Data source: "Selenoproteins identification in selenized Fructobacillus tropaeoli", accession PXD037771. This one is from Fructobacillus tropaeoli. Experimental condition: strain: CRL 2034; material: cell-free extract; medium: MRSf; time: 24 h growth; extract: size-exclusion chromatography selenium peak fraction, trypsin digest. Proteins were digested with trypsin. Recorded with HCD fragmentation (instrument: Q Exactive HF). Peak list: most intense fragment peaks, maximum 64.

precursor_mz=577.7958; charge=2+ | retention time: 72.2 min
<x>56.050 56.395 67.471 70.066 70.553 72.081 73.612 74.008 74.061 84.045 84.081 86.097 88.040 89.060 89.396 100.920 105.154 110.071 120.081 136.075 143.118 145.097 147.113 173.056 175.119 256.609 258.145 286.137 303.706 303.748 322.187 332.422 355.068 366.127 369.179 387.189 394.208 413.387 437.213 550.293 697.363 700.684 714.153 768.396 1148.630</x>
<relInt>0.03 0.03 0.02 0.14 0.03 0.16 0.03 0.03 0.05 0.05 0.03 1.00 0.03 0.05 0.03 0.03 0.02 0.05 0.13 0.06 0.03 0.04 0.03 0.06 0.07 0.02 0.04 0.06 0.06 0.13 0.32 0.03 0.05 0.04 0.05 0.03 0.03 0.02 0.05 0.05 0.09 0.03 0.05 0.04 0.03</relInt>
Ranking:
#1 DGLTAFLDFR | 0.99
Modifications: none
Elemental formula: C53H79N13O16
Monoisotopic mass: 1153.5768 Da
Explained intensity: 60%
Bond coverage: 8 of 9
Observed mass: 1153.577 Da
Stretches of unproven order: D1-G2
Peak identities:
mz,ion
86.097,imm L/I
322.187,y2
120.081,imm F
697.363,y5
175.119,y1
286.137,b3
173.056,b2
550.293,y4
369.179,b4-18
74.061,imm T
437.213,y3
258.145,a3
768.396,y6
387.189,b4
88.040,a1